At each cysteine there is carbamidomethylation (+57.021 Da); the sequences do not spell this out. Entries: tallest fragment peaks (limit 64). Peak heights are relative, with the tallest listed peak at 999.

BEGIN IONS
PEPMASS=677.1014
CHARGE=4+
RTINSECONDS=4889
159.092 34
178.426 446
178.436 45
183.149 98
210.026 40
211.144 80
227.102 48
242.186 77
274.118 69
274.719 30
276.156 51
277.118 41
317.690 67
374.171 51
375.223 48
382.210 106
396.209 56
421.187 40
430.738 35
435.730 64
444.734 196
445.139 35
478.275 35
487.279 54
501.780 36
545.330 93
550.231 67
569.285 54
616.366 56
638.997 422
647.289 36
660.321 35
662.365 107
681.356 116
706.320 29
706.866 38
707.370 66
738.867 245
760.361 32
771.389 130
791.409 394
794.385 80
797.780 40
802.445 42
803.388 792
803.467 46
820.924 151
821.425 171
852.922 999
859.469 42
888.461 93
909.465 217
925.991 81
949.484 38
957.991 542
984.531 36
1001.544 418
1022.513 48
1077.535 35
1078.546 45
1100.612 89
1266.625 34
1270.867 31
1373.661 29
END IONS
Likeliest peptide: LKSWFEPLVEDM[+15.9949]QRQWAGLVEK
Confidence: 0.99
Modifications: oxidation on M12; Precursor mass error: +3.0 ppm; Protein: Apolipoprotein E (APOE, P02649); Measured neutral mass: 2704.376 Da; Stretches of unproven order: L1-K2, S3-F5, M12-Q15, G18-L19, E21-K22
Marked peaks: y14^2 at 852.922, y13^2 at 803.388, y16^2 at 957.991, y16^3 at 638.997, b8 at 1001.544, b6 at 791.409, y12^2 at 738.867, y15^2 at 909.465, b7^2 at 444.734, y14-CH4SO^2 isotope at 821.425, y14-CH4SO^2 at 820.924, y13-CH4SO^2 at 771.389, y11^2 at 681.356, b5 at 662.365, internal PL-CO at 183.149, b7 at 888.461, y5 at 545.330, b9 at 1100.612, y16-CH4SO^2 at 925.991, internal PL at 211.144, y13-H2O^2 at 794.385, b2 at 242.186, internal SW at 274.118, internal SWFE at 550.231, y12-CH4SO^2 isotope at 707.370, b7-H2O^2 at 435.730, y6 at 616.366, b6^2 at 396.209, y2 at 276.156, internal FEP at 374.171, y3 at 375.223, y17^2 at 1022.513, internal EP at 227.102, y7 at 802.445, internal FE at 277.118, internal SWF at 421.187, y12-CH4SO^2 at 706.866, y16-NH3^2 at 949.484, imm. W at 159.092

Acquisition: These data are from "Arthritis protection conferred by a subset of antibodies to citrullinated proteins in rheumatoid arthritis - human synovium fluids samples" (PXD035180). The analysed material came from Homo sapiens. Sample conditions: material: synovial fluid, immunoprecipitated; clinical group: rheumatoid arthritis. Digestion: trypsin. For these measurements the instrument was Orbitrap Fusion Lumos and fragmentation was done by HCD.